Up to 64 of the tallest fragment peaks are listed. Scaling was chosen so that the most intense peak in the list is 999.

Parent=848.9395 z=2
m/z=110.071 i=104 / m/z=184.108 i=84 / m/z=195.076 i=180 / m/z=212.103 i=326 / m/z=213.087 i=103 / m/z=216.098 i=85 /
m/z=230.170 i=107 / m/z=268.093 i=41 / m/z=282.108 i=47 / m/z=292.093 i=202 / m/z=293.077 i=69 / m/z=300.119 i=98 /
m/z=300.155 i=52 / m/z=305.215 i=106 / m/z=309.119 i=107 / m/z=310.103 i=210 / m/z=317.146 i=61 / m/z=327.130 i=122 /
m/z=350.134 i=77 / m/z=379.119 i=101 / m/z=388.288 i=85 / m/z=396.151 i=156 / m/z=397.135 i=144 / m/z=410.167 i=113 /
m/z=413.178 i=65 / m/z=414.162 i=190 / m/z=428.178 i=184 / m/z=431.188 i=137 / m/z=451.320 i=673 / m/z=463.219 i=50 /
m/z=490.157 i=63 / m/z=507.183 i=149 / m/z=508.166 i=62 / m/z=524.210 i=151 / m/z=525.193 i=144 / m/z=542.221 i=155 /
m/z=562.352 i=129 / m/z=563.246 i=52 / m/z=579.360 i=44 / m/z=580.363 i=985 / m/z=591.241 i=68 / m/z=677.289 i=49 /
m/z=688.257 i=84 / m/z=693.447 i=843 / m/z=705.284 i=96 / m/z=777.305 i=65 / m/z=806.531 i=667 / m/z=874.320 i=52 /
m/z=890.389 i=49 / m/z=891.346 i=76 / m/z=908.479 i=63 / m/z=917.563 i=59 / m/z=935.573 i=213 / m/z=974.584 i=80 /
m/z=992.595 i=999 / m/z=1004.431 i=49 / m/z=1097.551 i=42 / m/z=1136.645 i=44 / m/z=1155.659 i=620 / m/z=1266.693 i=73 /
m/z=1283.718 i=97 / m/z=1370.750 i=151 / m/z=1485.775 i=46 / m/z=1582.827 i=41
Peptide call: NPDSQYGELIEK[+304.2071]
Certainty: high
PTMs: a TMTpro tag on K12; Elemental formula: C68[13C]7H118N16[15N]2O26; Bonds covered: 11 of 11; Neutral mass: 1695.864 Da; Residues the ladder does not order: none
Ions assigned: 451.320 y1 | 580.363 y2 | 693.447 y3 | 806.531 y4 | 935.573 y5 | 992.595 y6 | 1155.659 y7 | 1283.718 y8 | 1370.750 y9 | 1485.775 y10 | 1582.827 y11 | 212.103 b2 | 327.130 b3 | 414.162 b4 | 542.221 b5 | 705.284 b6 | 891.346 b8 | 1004.431 b9 | 562.352 y2-H2O | 917.563 y5-H2O | 974.584 y6-H2O | 1266.693 y8-NH3 | 195.076 b2-NH3 | 309.119 b3-H2O | 310.103 b3-NH3 | 396.151 b4-H2O | 397.135 b4-NH3 | 524.210 b5-H2O | 525.193 b5-NH3 | 688.257 b6-NH3 | 874.320 b8-NH3 | 184.108 a2 | 677.289 a6 | 213.087 int(PD) | 216.098 int(SQ) | 282.108 int(PDS-H2O) | 300.119 int(PDS) | 300.155 int(GEL) | 350.134 int(YGE) | 428.178 int(PDSQ) | 463.219 int(YGEL) | 591.241 int(PDSQY) | 305.215 whole tag

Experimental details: The material is from Rattus norvegicus. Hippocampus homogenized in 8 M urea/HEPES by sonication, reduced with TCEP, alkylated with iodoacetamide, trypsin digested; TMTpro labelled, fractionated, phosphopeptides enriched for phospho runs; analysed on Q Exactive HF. Recorded for this sample: material: hippocampus; time: young adult (8 weeks old at start); tmt mix: ethanol gavage and water gavage rats; fraction: 7. Digestion was done with trypsin. MS/MS acquired on Q Exactive HF.